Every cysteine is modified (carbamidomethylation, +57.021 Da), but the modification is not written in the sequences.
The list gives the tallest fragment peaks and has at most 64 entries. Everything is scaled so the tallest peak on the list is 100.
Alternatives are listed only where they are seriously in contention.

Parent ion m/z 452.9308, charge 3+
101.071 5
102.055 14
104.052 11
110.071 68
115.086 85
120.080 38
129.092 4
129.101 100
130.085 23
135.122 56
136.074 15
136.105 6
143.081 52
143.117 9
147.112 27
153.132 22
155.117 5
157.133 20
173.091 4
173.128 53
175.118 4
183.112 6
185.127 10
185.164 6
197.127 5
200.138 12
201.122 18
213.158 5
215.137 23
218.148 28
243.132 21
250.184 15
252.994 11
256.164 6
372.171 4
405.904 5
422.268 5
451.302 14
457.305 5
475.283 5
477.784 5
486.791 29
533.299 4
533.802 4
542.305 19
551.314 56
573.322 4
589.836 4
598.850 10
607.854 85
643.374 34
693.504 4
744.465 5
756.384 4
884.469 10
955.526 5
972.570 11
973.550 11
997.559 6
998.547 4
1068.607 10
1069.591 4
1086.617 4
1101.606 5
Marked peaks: imm. E at 102.055, a2 at 115.086, y1-H2O at 129.101, y1-NH3 at 130.085, b2 at 143.081, y1 at 147.112, int(AL-CO) at 157.133, int(AL) at 185.127, y2-H2O at 200.138, y2-NH3 at 201.122, int(LE-CO) at 215.137, y2 at 218.148, int(LE) at 243.132, b3 at 256.164, int(LEE) at 372.171, y7++ at 422.268, y8-H2O++ at 477.784, y8++ at 486.791, y9-H2O++ at 542.305, y9++ at 551.314, y10-H2O++ at 598.850, y10++ at 607.854, y11++ at 643.374, y6 at 744.465, y8 at 972.570, y9 at 1101.606
Leading candidate: AALEEVERLKAK
Chance of being right: 99%
Alternatives: none close
Chemical formula: C59H105N17O19 | Precursor error: -4.9 ppm | Bond coverage: 8 of 11 | Protein match: Plectin (PLEC, Q15149) | Residues: 2143-2154 | Species: Homo sapiens | Measured neutral mass: 1355.771 Da | Stretches of unproven order: E7-K10

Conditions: Sample origin: Homo sapiens. The proteins had been digested by trypsin. Fragmentation type: HCD.